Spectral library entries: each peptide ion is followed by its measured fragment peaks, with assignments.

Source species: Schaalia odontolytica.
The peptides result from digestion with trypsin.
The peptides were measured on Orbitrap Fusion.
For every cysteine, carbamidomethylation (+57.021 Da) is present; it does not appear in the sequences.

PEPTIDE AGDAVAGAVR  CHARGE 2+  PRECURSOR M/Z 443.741
120.081(7),
129.066(6) = b(2),
129.102(2),
133.061(2),
143.118(4),
155.081(2),
157.133(2),
159.076(2) = int(DA-CO),
172.108(2),
175.119(11) = y(1),
183.113(2),
187.071(3) = int(DA),
214.086(6),
218.150(3),
231.160(2),
234.144(2),
244.092(32) = b(3),
257.160(3) = y(2)-NH3,
269.124(2),
270.109(2),
271.176(2),
286.140(2) = int(DAV),
287.134(9) = a(4),
297.156(2),
298.139(5),
315.129(16) = b(4),
315.165(3),
333.187(3),
341.218(4),
343.160(2) = int(GDAV),
345.223(2) = y(3),
368.194(4),
369.174(5),
385.218(2) = y(4)-NH3,
386.207(6),
399.197(2),
402.245(29) = y(4),
414.200(3) = b(5),
428.286(2),
456.255(7) = y(5)-NH3,
459.308(2),
462.232(3),
473.282(100) = y(5),
517.297(5),
529.310(3),
543.335(9),
572.350(53) = y(6),
573.260(2),
575.297(2),
591.273(15),
597.335(3),
632.299(3),
641.227(2),
642.395(2),
643.388(26) = y(7),
646.340(6),
674.308(8),
676.339(2),
738.307(4),
743.395(13),
758.415(10) = y(8),
774.377(3),
815.436(11) = y(9),
821.377(4)
Chance of being right: 99%

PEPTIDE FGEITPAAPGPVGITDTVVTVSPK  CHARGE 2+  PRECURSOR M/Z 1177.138
169.097(1) = int(PA),
240.134(2) = int(PAA),
244.165(2) = y(2),
300.153(1) = int(GEI),
331.196(3) = y(3),
334.139(5) = b(3),
341.181(2) = int(TPAA),
387.204(1),
401.204(1) = int(GEIT),
417.175(2),
419.229(2) = a(4),
435.186(3),
447.225(1) = b(4),
503.249(1),
520.277(2) = a(5),
521.309(2) = int(PGPVGI),
530.260(3) = b(5)-H2O,
531.324(2),
545.272(1),
548.269(4) = b(5),
573.267(5),
590.328(1),
640.335(2),
674.314(5),
686.350(4),
716.361(3) = b(7),
743.381(2),
759.401(2) = a(8),
769.387(8) = b(8)-H2O,
787.397(14) = b(8),
820.450(1),
830.498(3) = y(8),
937.494(2),
945.519(2) = y(9),
989.482(1),
1036.562(4),
1046.566(6) = y(10),
1068.630(4),
1119.595(2) = b(12)-H2O,
1137.614(2),
1159.630(2),
1160.650(1),
1216.675(9) = y(12),
1218.675(1),
1236.670(2),
1323.716(2),
1412.802(7) = y(14),
1469.822(4) = y(15),
1553.803(1),
1566.873(100) = y(16),
1637.918(14) = y(17),
1638.897(2),
1806.009(36) = y(19),
1820.855(1),
1907.041(8) = y(20),
2335.227(2),
2353.245(1)
Chance of being right: 99%

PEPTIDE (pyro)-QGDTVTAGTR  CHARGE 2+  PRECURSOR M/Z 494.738
120.081(2),
136.075(2),
147.076(2),
150.072(1),
150.081(1),
159.076(1) = int(GT),
166.053(3),
166.086(2),
169.060(1) = b(2),
171.076(2),
173.128(2) = int(TV-CO),
175.119(4) = y(1),
186.087(1),
187.107(1),
189.086(2) = int(DT-CO),
199.072(2) = int(DT-H2O),
199.107(8),
201.087(1),
201.123(3) = int(TV),
214.082(2),
216.098(5),
217.081(2) = int(DT),
217.118(15),
230.114(1) = int(TAG),
250.118(10),
261.087(10),
263.103(2),
265.120(6),
267.134(3),
276.134(2),
278.113(34),
280.129(4),
284.087(3) = b(3),
300.098(2),
316.162(1) = y(3)-NH3,
317.124(5),
328.094(2),
333.188(10) = y(3),
339.128(2),
341.109(2),
345.108(1),
349.112(3),
357.140(4) = a(4),
361.150(3),
362.131(8),
367.124(24) = b(4)-H2O,
379.161(29),
385.135(22) = b(4),
404.224(16) = y(4),
412.180(1),
438.198(10),
456.209(2) = a(5),
457.227(1),
459.189(3),
461.247(3),
466.190(4) = b(5)-H2O,
476.214(11),
484.203(1) = b(5),
487.263(3) = y(5)-H2O,
488.248(2) = y(5)-NH3,
505.272(100) = y(5),
567.241(5) = b(6)-H2O,
585.250(3) = b(6),
604.340(20) = y(6)
Chance of being right: 99%

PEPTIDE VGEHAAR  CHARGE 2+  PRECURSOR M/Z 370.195
129.102(4) = a(2),
141.066(2),
157.097(6) = b(2),
157.133(1),
159.077(3) = int(GE-CO),
175.119(13) = y(1),
181.108(1) = int(HA-CO),
183.912(2),
187.070(2) = int(GE),
201.923(13),
201.975(1),
209.103(4) = int(HA),
217.970(2),
219.934(13),
221.103(3),
221.964(2),
229.129(1) = y(2)-NH3,
231.985(2),
235.980(3),
246.000(1),
246.156(10) = y(2),
249.098(4) = int(EH-H2O),
249.995(2),
258.144(1) = a(3),
262.132(1),
264.012(1),
267.109(3) = int(EH),
285.010(5),
300.167(2) = y(3)-NH3,
302.650(3),
306.118(4) = int(GEH-H2O),
315.176(2),
316.079(1),
317.193(34) = y(3),
320.135(1) = int(EHA-H2O),
324.130(8) = int(GEH),
338.145(1) = int(EHA),
355.069(3),
359.238(2),
395.161(5),
437.225(4) = y(4)-NH3,
454.252(88) = y(4),
458.305(2),
466.201(3),
512.257(2),
555.361(2),
565.283(14),
583.294(18) = y(5),
602.322(1),
605.280(12),
622.306(3) = y(6)-H2O,
623.291(6) = y(6)-NH3,
640.316(100) = y(6),
739.383(7) = p
Chance of being right: 99%

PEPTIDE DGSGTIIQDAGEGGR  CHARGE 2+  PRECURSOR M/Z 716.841
132.101(1),
171.112(1),
173.128(1),
175.118(1) = y(1),
189.087(1),
201.123(2),
215.139(1) = int(TI),
219.134(3),
227.102(2),
242.077(1) = b(3)-H2O,
260.087(1) = b(3),
289.161(5) = y(3),
300.155(1),
340.185(1),
345.104(1),
364.123(1),
372.151(1) = int(QDAG),
382.134(5),
398.202(1),
400.146(15) = b(5)-H2O,
418.153(2),
418.155(3) = b(5),
468.207(2),
468.210(1),
471.281(3),
473.170(2),
475.224(7) = y(5),
485.234(5),
486.224(1),
495.219(5),
503.237(1),
513.224(1),
513.230(16) = b(6)-H2O,
531.240(3) = b(6),
546.263(16) = y(6),
569.230(1),
586.254(2),
626.316(3) = b(7)-H2O,
661.289(24) = y(7),
742.321(1),
771.336(4) = y(8)-H2O,
772.321(4) = y(8)-NH3,
772.325(3),
789.348(48) = y(8),
867.396(2),
902.432(100) = y(9),
928.389(4),
929.404(1),
932.450(3),
1015.516(31) = y(10),
1041.475(3),
1116.562(9) = y(11),
1173.585(6) = y(12),
1414.653(1),
1414.663(1)
Chance of being right: 99%

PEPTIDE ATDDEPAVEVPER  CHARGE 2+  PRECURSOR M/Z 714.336
120.081(2),
136.075(1),
145.096(2) = a(2),
147.076(2),
155.081(1) = b(2)-H2O,
169.096(3) = int(PA),
173.091(3) = b(2),
175.118(3) = y(1),
229.099(1),
229.154(2),
231.060(2) = int(DD),
242.149(1),
243.133(1),
244.091(1),
245.076(1) = int(DE),
270.107(2) = b(3)-H2O,
288.202(1),
328.167(5),
332.107(2) = int(TDD),
360.102(2) = int(DDE),
384.187(1) = y(3)-NH3,
385.133(1) = b(4)-H2O,
397.207(1) = int(EPAV),
401.210(4),
401.214(8) = y(3),
403.146(4) = b(4),
441.250(2),
453.208(3),
484.283(1),
487.167(1),
500.282(8) = y(4),
503.292(5),
504.191(1) = a(5),
512.292(4),
514.178(3) = b(5)-H2O,
530.301(6),
532.182(2),
532.187(1) = b(5),
583.245(1),
602.327(2),
629.327(12) = y(5),
728.395(6) = y(6),
728.400(1),
741.388(3),
799.432(2) = y(7),
799.435(2),
799.441(3),
839.426(1),
896.483(100) = y(8),
925.473(4),
1007.519(1) = y(9)-H2O,
1025.518(3),
1025.528(2) = y(9),
1025.531(3),
1028.432(1),
1055.530(3),
1065.484(1),
1140.550(5) = y(10),
1140.558(2),
1168.485(1),
1168.502(1),
1255.568(1),
1255.573(2),
1255.578(7) = y(11)
Chance of being right: 99%